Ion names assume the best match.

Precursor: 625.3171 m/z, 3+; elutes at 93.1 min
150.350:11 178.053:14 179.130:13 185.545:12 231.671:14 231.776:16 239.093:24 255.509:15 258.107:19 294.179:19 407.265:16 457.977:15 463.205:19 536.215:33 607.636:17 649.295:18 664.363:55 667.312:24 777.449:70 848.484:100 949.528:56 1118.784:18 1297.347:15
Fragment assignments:
mz,ion
294.179,y2 +FK
407.265,y3 +L
664.363,y5 +QE
777.449,y6 +I
848.484,y7 +A
949.528,y8 +T
667.312,b6
536.215,b5-H2O
649.295,b6-H2O
258.107,int QE
Putative peptide: M(+15.99)SATFIGNSTAIQELFK
How sure: very weak
Could also be: M(+15.99)ASTFIGNSTAIQELFK - very weak; MSSTFIGNSTAIQELFK - very weak
More than one sequence is compatible with the scan.
Observed mass: 1872.929 Da

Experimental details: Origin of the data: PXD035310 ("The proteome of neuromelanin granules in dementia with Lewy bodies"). The specimen is from Homo sapiens. The proteins were cleaved with trypsin. Acquisition details: instrument Orbitrap Fusion Lumos, fragmentation HCD.